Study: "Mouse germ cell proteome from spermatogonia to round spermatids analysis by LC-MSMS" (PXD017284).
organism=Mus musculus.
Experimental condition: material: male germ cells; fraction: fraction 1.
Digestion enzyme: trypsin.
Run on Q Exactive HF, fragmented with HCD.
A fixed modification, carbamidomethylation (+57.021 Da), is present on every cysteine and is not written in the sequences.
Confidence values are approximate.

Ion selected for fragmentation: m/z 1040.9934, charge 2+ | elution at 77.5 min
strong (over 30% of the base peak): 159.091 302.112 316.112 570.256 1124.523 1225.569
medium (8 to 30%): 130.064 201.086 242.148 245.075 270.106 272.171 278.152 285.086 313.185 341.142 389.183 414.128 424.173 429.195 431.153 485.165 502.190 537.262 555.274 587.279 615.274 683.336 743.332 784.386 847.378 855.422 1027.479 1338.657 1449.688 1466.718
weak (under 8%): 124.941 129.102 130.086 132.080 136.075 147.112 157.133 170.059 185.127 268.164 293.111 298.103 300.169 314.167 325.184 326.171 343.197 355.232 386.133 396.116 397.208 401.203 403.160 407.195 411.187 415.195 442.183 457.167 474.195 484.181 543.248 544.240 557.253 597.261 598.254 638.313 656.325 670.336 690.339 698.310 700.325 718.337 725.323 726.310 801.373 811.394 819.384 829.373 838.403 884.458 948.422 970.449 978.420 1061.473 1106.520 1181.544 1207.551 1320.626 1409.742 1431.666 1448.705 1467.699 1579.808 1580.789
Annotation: {"129.102": "y(1)-H2O", "130.086": "y(1)-NH3", "136.075": "immonium Y", "147.112": "y(1)", "157.133": "int(AL-CO)", "159.091": "immonium W", "185.127": "int(AL)", "201.086": "int(EA)", "242.148": "int(LQ)", "245.075": "int(DE)", "270.106": "int(PGD)", "278.152": "y(2)", "293.111": "int(YE)", "298.103": "int(DEA-H2O)", "302.112": "b(2)", "313.185": "int(ALQ)", "314.167": "int(EAL)", "316.112": "int(DEA)", "325.184": "int(QLT-H2O)", "341.142": "int(PGDA)", "343.197": "int(QLT)", "355.232": "int(LQL)", "389.183": "y(3)-H2O", "401.203": "int(DATL)", "403.160": "a(3)", "407.195": "y(3)", "429.195": "int(DEAL)", "431.153": "b(3)", "474.195": "a(4)", "484.181": "b(4)-H2O", "502.190": "b(4)", "555.274": "int(PGDATL)", "570.256": "y(4)", "587.279": "a(5)", "597.261": "b(5)-H2O", "615.274": "b(5)", "683.336": "y(5)", "725.323": "b(6)-H2O", "726.310": "b(6)-NH3", "743.332": "b(6)", "784.386": "y(6)", "838.403": "b(7)-H2O", "855.422": "y(7)", "970.449": "y(8)", "1027.479": "y(9)", "1106.520": "y(10)-H2O", "1124.523": "y(10)", "1207.551": "y(11)-H2O", "1225.569": "y(11)", "1338.657": "y(12)", "1448.705": "y(13)-H2O", "1449.688": "y(13)-NH3", "1466.718": "y(13)", "1579.808": "y(14)"}
Rank 1: WDEALQLTPGDATLYEMK
Estimated confidence: 99%
Mods: none
Explained intensity: 73%
Bonds covered: 16 of 17
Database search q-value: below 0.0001
Source protein: Tetratricopeptide repeat protein 33 (Ttc33, Q9D6K7)
Location: 82-99
Protein's organism: Mus musculus
Neutral mass: 2079.972 Da
Order not shown by the fragments: W1-D2